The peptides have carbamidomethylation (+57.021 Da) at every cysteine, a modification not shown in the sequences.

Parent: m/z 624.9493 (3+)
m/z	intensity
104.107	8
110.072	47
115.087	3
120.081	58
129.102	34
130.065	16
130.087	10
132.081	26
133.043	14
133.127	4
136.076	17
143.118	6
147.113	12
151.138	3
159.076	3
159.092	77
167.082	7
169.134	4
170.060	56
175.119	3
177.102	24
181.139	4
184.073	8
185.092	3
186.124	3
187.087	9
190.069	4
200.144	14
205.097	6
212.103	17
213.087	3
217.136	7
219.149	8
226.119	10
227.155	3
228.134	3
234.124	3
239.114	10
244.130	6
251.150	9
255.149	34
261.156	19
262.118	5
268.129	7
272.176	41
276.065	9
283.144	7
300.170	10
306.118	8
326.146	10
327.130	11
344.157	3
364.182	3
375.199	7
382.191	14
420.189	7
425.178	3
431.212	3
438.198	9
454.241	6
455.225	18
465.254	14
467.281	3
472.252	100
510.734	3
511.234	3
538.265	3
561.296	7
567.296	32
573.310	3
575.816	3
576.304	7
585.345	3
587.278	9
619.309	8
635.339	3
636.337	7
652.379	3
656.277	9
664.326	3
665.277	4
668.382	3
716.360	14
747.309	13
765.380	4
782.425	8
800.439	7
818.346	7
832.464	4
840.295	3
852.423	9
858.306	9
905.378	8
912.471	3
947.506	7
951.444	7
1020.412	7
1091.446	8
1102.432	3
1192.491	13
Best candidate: WLMLHTADSACDPNNK
Reliability: 0.99
Monoisotopic mass: 1871.8295 Da
Precursor error: -1.8 ppm
Intensity explained: 45%
Bond coverage: 14 of 15
Source protein: WASH complex subunit 5 (WASHC5, Q12768)
Protein positions: 375-390
Species: Homo sapiens
Residues whose order the peaks leave open: W1-L2
Peak annotations:
mz,ion
110.07,imm H
129.10,y1-H2O
130.09,y1-NH3
133.04,imm C(cam)
147.11,y1
159.09,imm W
244.13,y2-NH3
261.16,y2
272.18,a2
300.17,b2
326.15,int. PNN
327.13,int. DPN
375.20,y3
382.19,int. MLH
425.18,int. HTAD
431.21,b3
454.24,y4-H2O
455.23,y4-NH3
472.25,y4
587.28,y5
656.28,y12-H2O^2+
665.28,y12^2+
747.31,y6
818.35,y7
905.38,y8
1020.41,y9
1091.45,y10
1192.49,y11

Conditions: The material is from Homo sapiens. Conditions of this sample: material: T lymphocyte nuclei; extract: TiO2 phosphopeptide enrichment; silac mix: resting vs IL-2 stimulated 5 min. Protease for the digest: trypsin. Ions fragmented via HCD.